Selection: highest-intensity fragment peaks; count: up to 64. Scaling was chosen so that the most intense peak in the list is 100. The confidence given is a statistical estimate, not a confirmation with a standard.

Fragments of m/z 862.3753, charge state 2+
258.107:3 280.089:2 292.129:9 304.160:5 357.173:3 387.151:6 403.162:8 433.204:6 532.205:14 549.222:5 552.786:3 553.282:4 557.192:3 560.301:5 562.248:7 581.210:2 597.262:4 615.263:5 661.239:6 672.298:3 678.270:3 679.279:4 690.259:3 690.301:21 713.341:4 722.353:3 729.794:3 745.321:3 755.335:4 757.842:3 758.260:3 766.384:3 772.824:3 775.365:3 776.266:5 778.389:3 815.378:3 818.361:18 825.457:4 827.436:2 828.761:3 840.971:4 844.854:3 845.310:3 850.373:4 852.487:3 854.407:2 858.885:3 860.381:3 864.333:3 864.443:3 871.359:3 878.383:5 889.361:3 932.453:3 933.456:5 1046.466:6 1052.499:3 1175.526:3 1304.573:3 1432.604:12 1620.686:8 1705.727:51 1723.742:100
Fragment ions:
304.160 → y2
433.204 → y3
562.248 → y4
690.301 → y5
818.361 → y6
1046.466 → y8
1175.526 → y9
1304.573 → y10
1432.604 → y11
292.129 → b2
549.222 → b4
678.270 → b5
672.298 → y5-H2O
403.162 → b3-NH3
532.205 → b4-NH3
661.239 → b5-NH3
776.266 → b6-NH3
889.361 → b7-NH3
1723.742 → parent
357.173 → internal-DLQ
387.151 → internal-QEE
Candidate: QYQEEDLQQEEER
Confidence in the match: near certain
Formula: C70H106N20O31
Theoretical neutral mass: 1722.7333 Da
Explained intensity: 56%
Bond coverage: 9 of 12
Residues the ladder does not order: Q1-Y2, D6-L7, E12-R13

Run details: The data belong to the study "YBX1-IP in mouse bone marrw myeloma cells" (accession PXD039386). The sample was obtained from Mus musculus. Recorded for this sample: material: bone marrow myeloma cells; treatment: immunoprecipitation with anti-YBX1 antibody; extract: YBX1 immunoprecipitate, in-gel trypsin digest. Proteolytic enzyme: trypsin. Fragmentation was carried out by CID, with Q Exactive HF as the instrument.